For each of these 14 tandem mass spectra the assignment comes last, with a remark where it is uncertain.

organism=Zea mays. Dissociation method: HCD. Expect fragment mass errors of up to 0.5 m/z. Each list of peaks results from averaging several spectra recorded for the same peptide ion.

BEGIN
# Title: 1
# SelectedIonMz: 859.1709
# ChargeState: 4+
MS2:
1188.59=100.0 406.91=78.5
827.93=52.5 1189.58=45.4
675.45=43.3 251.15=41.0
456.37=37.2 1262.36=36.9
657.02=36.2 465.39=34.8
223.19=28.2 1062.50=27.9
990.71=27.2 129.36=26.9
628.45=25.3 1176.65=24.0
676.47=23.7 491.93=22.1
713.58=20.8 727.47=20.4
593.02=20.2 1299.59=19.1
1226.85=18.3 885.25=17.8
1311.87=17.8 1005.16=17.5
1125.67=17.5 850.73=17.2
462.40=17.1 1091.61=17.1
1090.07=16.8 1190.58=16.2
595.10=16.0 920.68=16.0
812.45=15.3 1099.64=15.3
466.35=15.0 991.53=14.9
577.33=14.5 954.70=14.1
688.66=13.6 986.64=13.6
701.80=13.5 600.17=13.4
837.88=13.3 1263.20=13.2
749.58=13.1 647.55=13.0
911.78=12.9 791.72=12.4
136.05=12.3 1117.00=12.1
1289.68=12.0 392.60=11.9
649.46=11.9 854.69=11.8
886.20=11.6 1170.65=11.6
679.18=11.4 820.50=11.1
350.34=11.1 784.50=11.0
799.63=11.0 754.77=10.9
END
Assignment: HLVDPLHVASDAGLTANGVLHQPPQSSDDGEEK 99%
Theoretical neutral mass: 3432.6546 Da; Bonds covered: 18 of 32; Order not shown by the fragments: H1-L2, P5-L6, S10-D11, N17-G18, V19-Q22, P24-D28, G30-K33
Labelled peaks:
* 1188.59 = y11
* 406.91 = b7++
* 1189.58 = y11 iso1
* 675.45 = b6
* 251.15 = b2
* 456.37 = b8++
* 1262.36 = y25++
* 657.02 = b13++
* 465.39 = b4
* 223.19 = a2
* 628.45 = b12++
* 676.47 = b6 iso1
* 491.93 = b9++
* 713.58 = b14++
* 727.47 = y13++ or y21+++
* 593.02 = b11++
* 1299.59 = y12-NH3
* 1226.85 = y24++
* 885.25 = b18++
* 1311.87 = y26++
* 1005.16 = y19++
* 1125.67 = y22++
* 462.40 = y4
* 1091.61 = y10
* 1090.07 = y21++
* 595.10 = y11++
* 920.68 = y27+++
* 812.45 = b7
* 466.35 = b4 iso1
* 577.33 = y5
* 954.70 = y18++
* 749.58 = b22+++
* 1170.65 = y11-H2O
* 350.34 = b3
* 799.63 = b16++

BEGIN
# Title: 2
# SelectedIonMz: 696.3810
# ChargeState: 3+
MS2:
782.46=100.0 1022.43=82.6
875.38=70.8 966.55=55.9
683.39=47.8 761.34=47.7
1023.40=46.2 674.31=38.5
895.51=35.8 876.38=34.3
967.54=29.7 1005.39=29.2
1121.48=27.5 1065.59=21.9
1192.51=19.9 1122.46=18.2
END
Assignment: KQLELAVLAVFNSWESPR 90%
Theoretical neutral mass: 2086.1211 Da; Bonds covered: 8 of 17; Source protein: Pyruvate, phosphate dikinase 1, chloroplastic (PPDK1, P11155); Protein positions: 276-293; Order not shown by the fragments: K1-A6, W14-R18
Labelled peaks:
* 782.46 = b7
* 1022.43 = y8
* 875.38 = y7
* 966.55 = b9
* 683.39 = b6
* 761.34 = y6
* 1023.40 = y8 iso1
* 674.31 = y5
* 895.51 = b8
* 876.38 = y7 iso1
* 967.54 = b9 iso1
* 1005.39 = y8-NH3
* 1121.48 = y9
* 1065.59 = b10
* 1192.51 = y10
* 1122.46 = y9 iso1

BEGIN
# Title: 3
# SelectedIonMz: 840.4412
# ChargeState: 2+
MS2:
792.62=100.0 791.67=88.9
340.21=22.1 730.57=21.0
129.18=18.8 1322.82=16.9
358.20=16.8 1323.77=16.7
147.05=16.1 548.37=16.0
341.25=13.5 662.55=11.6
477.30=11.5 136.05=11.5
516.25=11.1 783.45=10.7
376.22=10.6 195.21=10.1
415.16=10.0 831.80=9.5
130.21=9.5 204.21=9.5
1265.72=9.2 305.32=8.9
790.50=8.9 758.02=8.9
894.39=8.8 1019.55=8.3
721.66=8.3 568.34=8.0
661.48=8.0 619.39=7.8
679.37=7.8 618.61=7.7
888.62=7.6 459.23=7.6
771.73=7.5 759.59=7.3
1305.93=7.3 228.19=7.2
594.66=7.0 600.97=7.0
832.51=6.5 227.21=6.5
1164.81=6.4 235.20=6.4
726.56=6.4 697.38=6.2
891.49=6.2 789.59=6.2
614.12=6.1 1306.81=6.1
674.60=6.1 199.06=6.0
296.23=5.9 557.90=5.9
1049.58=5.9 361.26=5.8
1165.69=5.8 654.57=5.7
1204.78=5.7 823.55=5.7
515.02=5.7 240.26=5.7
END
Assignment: GYHGTYIVQLATATGK 99%
Theoretical neutral mass: 1678.8679 Da; Bonds covered: 14 of 15; Order not shown by the fragments: G1-Y2
Labelled peaks:
* 792.62 = b7
* 340.21 = b3-H2O
* 730.57 = y14++
* 129.18 = y1-H2O
* 1322.82 = y13
* 358.20 = b3
* 1323.77 = y13 iso1
* 147.05 = y1
* 548.37 = y6
* 477.30 = y5
* 136.05 = Y immonium
* 516.25 = b5
* 376.22 = y4
* 415.16 = b4
* 831.80 = precursor-H2O++
* 204.21 = y2
* 1265.72 = y12
* 305.32 = y3
* 1019.55 = b9
* 721.66 = y14-H2O++
* 661.48 = y7
* 679.37 = b6
* 888.62 = y9
* 459.23 = y5-H2O
* 1164.81 = y11
* 891.49 = b8
* 789.59 = y8
* 1165.69 = y11 iso1

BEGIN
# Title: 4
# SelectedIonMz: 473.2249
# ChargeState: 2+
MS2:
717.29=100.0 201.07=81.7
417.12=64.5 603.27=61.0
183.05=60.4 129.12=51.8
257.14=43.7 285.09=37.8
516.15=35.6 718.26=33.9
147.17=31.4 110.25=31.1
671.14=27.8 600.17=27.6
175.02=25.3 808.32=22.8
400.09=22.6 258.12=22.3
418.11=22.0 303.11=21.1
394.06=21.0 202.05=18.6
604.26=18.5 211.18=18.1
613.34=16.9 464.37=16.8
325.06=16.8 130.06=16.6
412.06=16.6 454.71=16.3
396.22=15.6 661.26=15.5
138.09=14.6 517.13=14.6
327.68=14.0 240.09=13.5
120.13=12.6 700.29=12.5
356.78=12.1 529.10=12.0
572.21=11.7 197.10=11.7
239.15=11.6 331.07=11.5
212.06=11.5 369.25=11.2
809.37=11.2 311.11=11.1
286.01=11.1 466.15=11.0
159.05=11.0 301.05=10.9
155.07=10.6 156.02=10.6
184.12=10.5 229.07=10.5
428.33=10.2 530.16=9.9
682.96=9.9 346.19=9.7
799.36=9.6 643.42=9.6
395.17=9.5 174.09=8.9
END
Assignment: HFEDAAQK 99%
Theoretical neutral mass: 944.4352 Da; Bonds covered: 6 of 7; Order not shown by the fragments: E3-D4
Labelled peaks:
* 417.12 = y4
* 129.12 = y1-H2O
* 257.14 = a2 or y2-H2O
* 285.09 = b2
* 147.17 = y1
* 671.14 = b6
* 600.17 = b5
* 808.32 = y7
* 418.11 = y4 iso1
* 464.37 = precursor-H2O++
* 661.26 = y6
* 120.13 = F immonium
* 529.10 = b4
* 331.07 = y6++
* 809.37 = y7 iso1
* 346.19 = y3
* 799.36 = b7

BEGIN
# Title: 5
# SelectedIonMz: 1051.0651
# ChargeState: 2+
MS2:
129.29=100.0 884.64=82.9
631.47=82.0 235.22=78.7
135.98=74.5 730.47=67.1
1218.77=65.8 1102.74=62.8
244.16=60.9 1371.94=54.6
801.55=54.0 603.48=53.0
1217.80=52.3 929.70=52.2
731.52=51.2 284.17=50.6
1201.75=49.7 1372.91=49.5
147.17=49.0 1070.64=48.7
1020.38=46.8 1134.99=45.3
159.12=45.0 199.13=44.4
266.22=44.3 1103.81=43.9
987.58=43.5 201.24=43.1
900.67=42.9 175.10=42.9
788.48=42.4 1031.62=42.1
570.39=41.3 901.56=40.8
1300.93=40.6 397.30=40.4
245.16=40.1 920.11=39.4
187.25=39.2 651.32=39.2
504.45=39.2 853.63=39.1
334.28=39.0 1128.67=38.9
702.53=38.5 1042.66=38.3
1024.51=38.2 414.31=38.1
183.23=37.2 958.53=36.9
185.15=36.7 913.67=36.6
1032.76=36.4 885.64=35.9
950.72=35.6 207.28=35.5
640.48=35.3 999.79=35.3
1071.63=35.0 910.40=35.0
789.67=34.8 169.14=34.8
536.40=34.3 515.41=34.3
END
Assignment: [+42.0106]-GSPLPHVAVVAFPFTSHAPK 99%
Theoretical neutral mass: 2100.1156 Da; Bonds covered: 13 of 19; Order not shown by the fragments: G1-S2, P5-H6, P13-F14, T15-A18
Labelled peaks:
* 129.29 = y1-H2O
* 884.64 = y8
* 631.47 = b6
* 730.47 = b7
* 1102.74 = y10
* 244.16 = y2
* 1371.94 = y13
* 801.55 = b8
* 1217.80 = b12
* 284.17 = b3
* 1201.75 = y11
* 1372.91 = y13 iso1
* 147.17 = y1
* 1070.64 = b11
* 159.12 = a2
* 266.22 = b3-H2O
* 1103.81 = y10 iso1
* 900.67 = b9
* 1031.62 = y9
* 1300.93 = y12
* 397.30 = b4
* 187.25 = b2
* 885.64 = y8 iso1
* 640.48 = y6
* 999.79 = b10
* 1071.63 = b11 iso1
* 169.14 = b2-H2O

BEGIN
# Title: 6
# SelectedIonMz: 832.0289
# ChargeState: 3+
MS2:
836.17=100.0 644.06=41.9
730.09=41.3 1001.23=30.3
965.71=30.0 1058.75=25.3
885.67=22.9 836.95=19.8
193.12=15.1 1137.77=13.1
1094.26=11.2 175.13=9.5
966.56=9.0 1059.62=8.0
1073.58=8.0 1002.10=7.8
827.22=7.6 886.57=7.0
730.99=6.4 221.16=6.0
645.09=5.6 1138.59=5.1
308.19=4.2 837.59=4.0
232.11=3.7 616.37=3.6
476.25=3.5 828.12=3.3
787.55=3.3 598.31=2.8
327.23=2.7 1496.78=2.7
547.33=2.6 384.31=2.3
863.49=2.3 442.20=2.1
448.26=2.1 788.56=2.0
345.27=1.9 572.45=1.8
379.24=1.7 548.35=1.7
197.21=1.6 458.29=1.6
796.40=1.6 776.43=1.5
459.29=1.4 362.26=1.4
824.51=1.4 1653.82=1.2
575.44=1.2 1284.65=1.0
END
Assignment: GYSADAC[+57.0215]VPDGDGRPLSC[+57.0215]PAGTDR 99%
Theoretical neutral mass: 2493.0649 Da; Bonds covered: 16 of 23; Order not shown by the fragments: G1-Y2, G11-D12, G13-R14, P15-L16, P19-A20, G21-D23
Labelled peaks:
* 836.17 = y16++
* 644.06 = y12++
* 730.09 = y14++
* 1001.23 = y19++
* 965.71 = y18++
* 1058.75 = y20++
* 885.67 = y17++
* 193.12 = a2
* 1137.77 = y22++
* 1094.26 = y21++ or b22-H2O++
* 175.13 = y1
* 1073.58 = y10
* 221.16 = b2
* 308.19 = b3
* 616.37 = y6
* 476.25 = b5-H2O
* 787.55 = y15++
* 598.31 = y6-H2O
* 863.49 = y8
* 448.26 = y4
* 379.24 = b4
* 776.43 = y7

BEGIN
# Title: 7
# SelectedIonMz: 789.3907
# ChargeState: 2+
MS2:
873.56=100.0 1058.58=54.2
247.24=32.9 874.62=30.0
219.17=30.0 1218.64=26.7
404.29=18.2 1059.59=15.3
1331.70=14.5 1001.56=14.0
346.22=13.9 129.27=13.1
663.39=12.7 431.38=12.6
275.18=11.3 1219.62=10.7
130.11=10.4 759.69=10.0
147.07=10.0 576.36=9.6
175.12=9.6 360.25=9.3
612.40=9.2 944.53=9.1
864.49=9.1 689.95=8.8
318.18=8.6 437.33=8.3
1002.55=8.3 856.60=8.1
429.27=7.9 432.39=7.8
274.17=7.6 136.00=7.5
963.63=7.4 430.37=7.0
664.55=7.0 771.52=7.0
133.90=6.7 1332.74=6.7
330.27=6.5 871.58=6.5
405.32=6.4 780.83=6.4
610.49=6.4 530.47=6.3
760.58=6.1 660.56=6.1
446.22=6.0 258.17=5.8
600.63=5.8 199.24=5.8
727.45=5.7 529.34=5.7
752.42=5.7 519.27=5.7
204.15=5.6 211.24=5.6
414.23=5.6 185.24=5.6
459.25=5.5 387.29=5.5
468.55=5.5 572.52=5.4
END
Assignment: FVLC[+57.0215]GGAPLSGDTQR 99%
Theoretical neutral mass: 1576.7668 Da; Bonds covered: 11 of 14; Order not shown by the fragments: F1-V2, P8-L9, T13-Q14
Labelled peaks:
* 873.56 = y8
* 1058.58 = y11
* 247.24 = b2
* 874.62 = y8 iso1
* 219.17 = a2
* 1218.64 = y12
* 404.29 = y3
* 1331.70 = y13
* 1001.56 = y10
* 663.39 = y6
* 1219.62 = y12 iso1
* 576.36 = y5
* 175.12 = y1
* 360.25 = b3
* 944.53 = y9
* 437.33 = y8++
* 664.55 = y6 iso1
* 1332.74 = y13 iso1
* 405.32 = y3 iso1
* 519.27 = y4
* 387.29 = y3-NH3

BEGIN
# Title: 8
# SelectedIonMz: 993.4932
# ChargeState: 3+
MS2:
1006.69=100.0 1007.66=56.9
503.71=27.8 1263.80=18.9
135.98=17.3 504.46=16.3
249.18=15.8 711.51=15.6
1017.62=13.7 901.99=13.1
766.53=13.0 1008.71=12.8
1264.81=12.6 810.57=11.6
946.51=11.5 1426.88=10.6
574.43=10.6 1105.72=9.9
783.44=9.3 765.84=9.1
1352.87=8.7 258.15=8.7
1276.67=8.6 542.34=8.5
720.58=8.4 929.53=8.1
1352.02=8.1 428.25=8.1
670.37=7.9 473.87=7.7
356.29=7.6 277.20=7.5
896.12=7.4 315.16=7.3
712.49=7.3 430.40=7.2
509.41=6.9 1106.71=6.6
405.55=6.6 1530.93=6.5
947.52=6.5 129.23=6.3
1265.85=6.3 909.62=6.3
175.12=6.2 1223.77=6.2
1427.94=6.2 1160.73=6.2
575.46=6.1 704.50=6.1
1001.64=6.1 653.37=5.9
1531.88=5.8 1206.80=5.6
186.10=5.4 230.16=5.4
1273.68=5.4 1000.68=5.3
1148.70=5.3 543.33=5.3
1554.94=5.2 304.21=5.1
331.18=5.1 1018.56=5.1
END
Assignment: FEPC[+57.0215]GLNQLYAMQYGTVPVVHATGGLR 99%
Theoretical neutral mass: 2977.4579 Da; Bonds covered: 14 of 26; Order not shown by the fragments: F1-E2, P3-L6, N7-Q8, L9-M12, A22-L26
Labelled peaks:
* 1006.69 = y10
* 1007.66 = y10 iso1
* 1263.80 = y13
* 249.18 = a2
* 711.51 = y7
* 1264.81 = y13 iso1
* 810.57 = y8
* 946.51 = b8
* 1426.88 = y14
* 574.43 = y6
* 1105.72 = y11
* 1276.67 = b11-NH3
* 929.53 = b8-NH3
* 1352.02 = y25++
* 277.20 = b2
* 712.49 = y7 iso1
* 1106.71 = y11 iso1
* 947.52 = b8 iso1
* 909.62 = y9
* 175.12 = y1
* 1427.94 = y14 iso1
* 704.50 = b6
* 1206.80 = y12
* 1554.94 = y15

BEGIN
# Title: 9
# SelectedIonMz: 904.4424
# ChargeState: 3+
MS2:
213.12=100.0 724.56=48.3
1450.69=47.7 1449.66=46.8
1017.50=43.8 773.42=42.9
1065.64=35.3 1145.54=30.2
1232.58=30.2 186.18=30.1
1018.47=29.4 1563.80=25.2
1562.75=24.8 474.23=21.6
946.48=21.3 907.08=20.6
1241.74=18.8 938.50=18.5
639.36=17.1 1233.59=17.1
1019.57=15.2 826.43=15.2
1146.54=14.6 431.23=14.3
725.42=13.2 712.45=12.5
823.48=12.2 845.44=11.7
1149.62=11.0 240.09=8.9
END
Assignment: IVLNAAMADHLLGC[+57.0215]SGAEDIDAALDR 90%
Theoretical neutral mass: 2710.3055 Da; Bonds covered: 10 of 25; Order not shown by the fragments: I1-V2, L3-A6, M7-D9, H10-L11, G13-C14, G16-A17, E18-D19, I20-A22, A23-R26
Labelled peaks:
* 213.12 = b2
* 1450.69 = y14 iso1
* 1449.66 = y14
* 1017.50 = y9
* 773.42 = y7
* 1065.64 = y20++
* 1145.54 = y11
* 1232.58 = y12
* 1018.47 = y9 iso1
* 1563.80 = y15 iso1
* 1562.75 = y15
* 474.23 = y4
* 907.08 = y17++
* 1233.59 = y12 iso1
* 1146.54 = y11 iso1
* 1149.62 = b11

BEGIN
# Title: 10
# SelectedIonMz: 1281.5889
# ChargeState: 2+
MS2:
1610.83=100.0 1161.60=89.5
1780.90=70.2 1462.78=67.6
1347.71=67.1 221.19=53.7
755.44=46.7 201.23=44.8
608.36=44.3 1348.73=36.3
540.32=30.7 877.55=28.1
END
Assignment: GYQFGMVAVFDSVEELDAVEGDGK 60%
Labelled peaks:
* 1161.60 = y11
* 1462.78 = y14
* 1347.71 = y13
* 221.19 = b2
* 755.44 = a7
* 1348.73 = y13 iso1

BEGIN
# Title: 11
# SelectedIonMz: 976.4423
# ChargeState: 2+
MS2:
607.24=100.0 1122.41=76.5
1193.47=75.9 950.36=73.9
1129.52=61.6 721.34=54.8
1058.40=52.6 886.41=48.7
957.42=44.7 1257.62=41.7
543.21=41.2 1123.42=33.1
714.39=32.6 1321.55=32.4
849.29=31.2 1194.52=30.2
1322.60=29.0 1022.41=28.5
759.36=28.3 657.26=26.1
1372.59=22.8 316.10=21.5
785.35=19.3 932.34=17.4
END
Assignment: ISNNSDGAATATQNPM[+15.9949]STR 90%
Theoretical neutral mass: 1950.8701 Da; Bonds covered: 7 of 18; Order not shown by the fragments: I1-D6, G7-A8, T10-A11, P15-R19
Labelled peaks:
* 607.24 = y5
* 1122.41 = y10
* 1193.47 = y11
* 950.36 = y8
* 721.34 = y6
* 1123.42 = y10 iso1
* 1321.55 = y13
* 849.29 = y7
* 1194.52 = y11 iso1
* 1322.60 = y13 iso1
* 759.36 = b8
* 932.34 = y8-H2O

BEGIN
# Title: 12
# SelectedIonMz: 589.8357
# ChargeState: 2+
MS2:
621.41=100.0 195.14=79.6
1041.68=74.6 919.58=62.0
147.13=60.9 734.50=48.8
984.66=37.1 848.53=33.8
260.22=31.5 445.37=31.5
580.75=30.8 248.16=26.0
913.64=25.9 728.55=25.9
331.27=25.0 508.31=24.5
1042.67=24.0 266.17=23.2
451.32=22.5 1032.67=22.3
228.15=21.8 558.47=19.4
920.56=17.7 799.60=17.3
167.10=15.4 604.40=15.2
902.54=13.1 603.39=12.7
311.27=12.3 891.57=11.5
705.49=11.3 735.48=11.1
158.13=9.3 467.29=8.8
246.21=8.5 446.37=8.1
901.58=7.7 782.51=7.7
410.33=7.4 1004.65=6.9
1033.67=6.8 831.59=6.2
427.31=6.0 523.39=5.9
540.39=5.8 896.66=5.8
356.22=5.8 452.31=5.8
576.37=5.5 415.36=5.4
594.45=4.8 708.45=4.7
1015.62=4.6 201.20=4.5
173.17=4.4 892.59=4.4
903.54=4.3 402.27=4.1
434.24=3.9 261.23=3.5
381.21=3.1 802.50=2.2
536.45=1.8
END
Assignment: HGANAGLINALK 99%
Theoretical neutral mass: 1177.6568 Da; Bonds covered: 11 of 11; Order not shown by the fragments: none
Labelled peaks:
* 621.41 = b7
* 195.14 = b2
* 1041.68 = y11
* 919.58 = b10
* 147.13 = y1
* 734.50 = b8
* 984.66 = y10
* 848.53 = b9
* 260.22 = y2
* 445.37 = y4
* 580.75 = precursor-H2O++
* 248.16 = b3-H2O
* 913.64 = y9
* 728.55 = y7
* 331.27 = y3
* 508.31 = b6
* 1042.67 = y11 iso1
* 266.17 = b3
* 451.32 = b5
* 1032.67 = b11
* 558.47 = y5
* 920.56 = b10 iso1
* 799.60 = y8
* 167.10 = a2
* 604.40 = b7-NH3
* 902.54 = b10-NH3
* 603.39 = b7-H2O
* 311.27 = b7++
* 891.57 = a10
* 735.48 = b8 iso1
* 446.37 = y4 iso1
* 901.58 = b10-H2O
* 782.51 = y8-NH3
* 1004.65 = a11
* 1033.67 = b11 iso1
* 831.59 = b9-NH3
* 427.31 = y4-H2O
* 540.39 = y5-H2O
* 896.66 = y9-NH3
* 452.31 = b5 iso1
* 1015.62 = b11-NH3
* 903.54 = b10-NH3 iso1
* 434.24 = b5-NH3

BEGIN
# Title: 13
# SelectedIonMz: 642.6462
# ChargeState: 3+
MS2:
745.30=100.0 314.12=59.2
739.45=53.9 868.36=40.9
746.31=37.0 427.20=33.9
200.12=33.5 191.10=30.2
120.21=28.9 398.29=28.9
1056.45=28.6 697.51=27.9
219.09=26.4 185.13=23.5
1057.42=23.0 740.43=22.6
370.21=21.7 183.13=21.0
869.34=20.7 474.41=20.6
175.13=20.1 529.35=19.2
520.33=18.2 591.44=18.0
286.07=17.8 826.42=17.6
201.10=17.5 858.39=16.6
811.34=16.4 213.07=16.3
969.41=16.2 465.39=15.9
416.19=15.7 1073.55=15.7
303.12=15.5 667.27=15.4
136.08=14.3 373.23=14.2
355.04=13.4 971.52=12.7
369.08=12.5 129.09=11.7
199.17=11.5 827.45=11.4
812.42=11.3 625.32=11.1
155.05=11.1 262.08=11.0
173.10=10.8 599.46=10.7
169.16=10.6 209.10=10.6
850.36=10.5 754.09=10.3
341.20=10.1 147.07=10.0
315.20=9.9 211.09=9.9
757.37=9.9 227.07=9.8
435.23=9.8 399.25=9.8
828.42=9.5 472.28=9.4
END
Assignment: IPQEFAASLTGGSFEESR 99%
Theoretical neutral mass: 1924.9167 Da; Bonds covered: 9 of 17; Order not shown by the fragments: I1-P2, Q3-A7, S8-L9, G12-S13
Labelled peaks:
* 739.45 = b7-H2O
* 868.36 = y8
* 120.21 = F immonium
* 740.43 = b7-H2O iso1
* 183.13 = a2
* 869.34 = y8 iso1
* 175.13 = y1
* 520.33 = y4
* 826.42 = b8-H2O
* 858.39 = y16++
* 811.34 = y7
* 969.41 = y9
* 667.27 = y5
* 373.23 = y3-H2O
* 827.45 = b8-H2O iso1
* 262.08 = y2
* 211.09 = b2
* 757.37 = b7

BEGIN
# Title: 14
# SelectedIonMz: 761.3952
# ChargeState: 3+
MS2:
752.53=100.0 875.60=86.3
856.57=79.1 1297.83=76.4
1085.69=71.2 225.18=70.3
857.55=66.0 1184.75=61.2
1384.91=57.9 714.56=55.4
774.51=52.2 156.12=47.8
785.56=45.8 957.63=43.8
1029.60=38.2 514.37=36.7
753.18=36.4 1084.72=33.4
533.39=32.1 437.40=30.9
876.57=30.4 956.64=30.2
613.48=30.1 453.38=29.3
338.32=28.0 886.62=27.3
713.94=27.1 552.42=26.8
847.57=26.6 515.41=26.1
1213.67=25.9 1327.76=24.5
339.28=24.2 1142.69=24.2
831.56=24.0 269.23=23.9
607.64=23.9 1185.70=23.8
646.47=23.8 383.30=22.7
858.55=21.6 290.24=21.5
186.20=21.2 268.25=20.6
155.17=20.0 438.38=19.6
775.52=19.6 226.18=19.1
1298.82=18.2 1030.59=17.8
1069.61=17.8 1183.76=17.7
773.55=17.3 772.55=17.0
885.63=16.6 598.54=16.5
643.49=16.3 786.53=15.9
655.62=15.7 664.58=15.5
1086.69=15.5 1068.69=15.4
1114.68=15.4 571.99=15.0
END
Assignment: FRNDIQTPGLANVAATVMNLH 99%
Theoretical neutral mass: 2281.1637 Da; Bonds covered: 15 of 20; Source protein: 2,3-bisphosphoglycerate-independent phosphoglycerate mutase (P30792); Protein positions: 521-541; Order not shown by the fragments: F1-D4, T7-G9
Labelled peaks:
* 875.60 = b7 or y17++
* 856.57 = y8
* 714.56 = y6
* 774.51 = b6
* 156.12 = y1
* 785.56 = y7
* 1029.60 = b9
* 514.37 = y4
* 533.39 = b4
* 613.48 = y5
* 713.94 = b13++
* 847.57 = a7
* 1213.67 = b11
* 1327.76 = b12
* 1142.69 = b10
* 269.23 = y2
* 607.64 = b11++
* 646.47 = b5
* 383.30 = y3
* 775.52 = b6 iso1
* 1030.59 = b9 iso1
* 1069.61 = y10
* 598.54 = b11-H2O++
* 786.53 = y7 iso1
* 655.62 = b12-H2O++
* 664.58 = b12++
* 571.99 = b10++